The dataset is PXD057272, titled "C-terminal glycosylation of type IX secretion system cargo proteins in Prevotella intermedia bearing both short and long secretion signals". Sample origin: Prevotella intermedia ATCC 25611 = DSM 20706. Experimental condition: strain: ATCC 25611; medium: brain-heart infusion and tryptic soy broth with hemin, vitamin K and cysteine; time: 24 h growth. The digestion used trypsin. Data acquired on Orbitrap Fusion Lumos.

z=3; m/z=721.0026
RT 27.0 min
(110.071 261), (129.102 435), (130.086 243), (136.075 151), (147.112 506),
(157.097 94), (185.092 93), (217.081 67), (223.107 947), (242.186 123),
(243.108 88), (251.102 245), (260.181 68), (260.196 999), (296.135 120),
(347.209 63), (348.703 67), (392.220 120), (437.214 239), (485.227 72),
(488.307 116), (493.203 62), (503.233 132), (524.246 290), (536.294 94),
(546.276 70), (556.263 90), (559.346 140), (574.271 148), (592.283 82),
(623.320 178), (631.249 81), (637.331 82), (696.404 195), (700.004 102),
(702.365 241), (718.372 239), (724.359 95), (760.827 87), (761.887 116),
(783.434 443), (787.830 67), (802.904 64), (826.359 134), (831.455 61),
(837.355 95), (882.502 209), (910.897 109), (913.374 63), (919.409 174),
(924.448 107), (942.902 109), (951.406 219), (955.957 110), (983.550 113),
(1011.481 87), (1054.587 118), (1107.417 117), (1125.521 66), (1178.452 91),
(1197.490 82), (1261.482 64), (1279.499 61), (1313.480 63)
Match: SYNQM[Oxidation]HNSEATVSHALDIK
Match probability: 90%
Next best: SYNQMH[Oxidation]NSEATVSHALDIK (confidence 5%)
These differ only in where the modification sits.
Calculated monoisotopic mass: 2159.9906 Da
Error: -2.1 ppm
Matched intensity: 65%
Cleavages seen: 11 of 18
Measured neutral mass: 2159.986 Da
Specificity: one end was not made by the enzyme
Order not shown by the fragments: S1-Y2, N3-Q4, M5-E9, L16-D17
Fragment matches, assuming the first:
m/z 110.07: immonium H
m/z 129.10: y1-H2O
m/z 130.09: y1-NH3
m/z 136.08: immonium Y
m/z 147.11: y1
m/z 217.08: internal SE
m/z 223.11: a2
m/z 242.19: y2-H2O
m/z 243.11: internal NQ
m/z 251.10: b2
m/z 260.20: y2
m/z 296.14: internal SHA
m/z 348.70: y6++
m/z 392.22: y7++
m/z 437.21: internal HALD
m/z 488.31: y4
m/z 493.20: b4
m/z 559.35: y5
m/z 631.25: b11-H2O++
m/z 696.40: y6
m/z 783.43: y7
m/z 837.36: b15++
m/z 882.50: y8
m/z 951.41: b17++
m/z 955.96: y17++
m/z 983.55: y9
m/z 1054.59: y10
m/z 1107.42: b9
m/z 1178.45: b10
m/z 1261.48: b11-H2O
m/z 1279.50: b11